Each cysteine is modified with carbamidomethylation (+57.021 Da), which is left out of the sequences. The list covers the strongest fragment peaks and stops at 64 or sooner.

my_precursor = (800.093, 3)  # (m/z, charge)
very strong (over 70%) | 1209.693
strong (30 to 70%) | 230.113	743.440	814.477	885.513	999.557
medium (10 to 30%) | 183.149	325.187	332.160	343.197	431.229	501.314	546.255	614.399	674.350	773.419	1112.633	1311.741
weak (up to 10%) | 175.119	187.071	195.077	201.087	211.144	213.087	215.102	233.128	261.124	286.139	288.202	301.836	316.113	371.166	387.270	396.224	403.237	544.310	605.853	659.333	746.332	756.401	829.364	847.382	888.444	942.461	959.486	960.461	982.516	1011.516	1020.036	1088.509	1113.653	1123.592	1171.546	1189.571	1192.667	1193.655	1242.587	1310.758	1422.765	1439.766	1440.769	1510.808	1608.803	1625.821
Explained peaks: y1 +R = 175.119, y2 +L = 288.202, y3 +V = 387.270, y4 +N = 501.314, y5 +L = 614.399, y6 +E = 743.440, y7 +A = 814.477, y8 +A = 885.513, y9 +N = 999.557, y10 +L = 1112.633, y11 +P = 1209.693, y14 +AET = 1510.808, b2 +TQ = 230.113, b3 +L = 343.197, b6 +PYA = 674.350, b7 +V = 773.419, b8 +D = 888.444, b9 +A = 959.486, b11 +ET = 1189.571, y11-NH3 = 1192.667, y13-NH3 = 1422.765, b2-NH3 = 213.087, b3-H2O = 325.187, b9-NH3 = 942.461, int LP-CO = 183.149, int DA = 187.071, int AE = 201.087, int LP = 211.144, int VD = 215.102, int PY-CO = 233.128, int PY = 261.124, int AVD = 286.139, int DAE = 316.113, int PYA = 332.160, int PLNA = 396.224, int PYAV = 431.229, int PYAVD = 546.255
Top hit: TQLPYAVDAETPLNAAELNVLR, 99%
Mods: none; Theoretical neutral mass: 2397.2540 Da; Intensity explained: 82%; Protein: Mitochondrial fission 1 protein (SMACR_01677, A0A8S8ZYL6); Neutral mass: 2397.257 Da

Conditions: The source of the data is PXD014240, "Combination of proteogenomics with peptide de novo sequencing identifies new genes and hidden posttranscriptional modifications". The sample material stems from Sordaria macrospora. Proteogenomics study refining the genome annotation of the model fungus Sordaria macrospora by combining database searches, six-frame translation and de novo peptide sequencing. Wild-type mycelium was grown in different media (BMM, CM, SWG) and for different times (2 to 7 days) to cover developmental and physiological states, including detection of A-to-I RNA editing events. Sample details: strain: R19027 (wild type); genotype: wild type; genome: PRJNA391581; material: mycelium; time: 7 days; medium: BMM liquid medium; method: trypsin digestion, pH 8. The protease used was trypsin.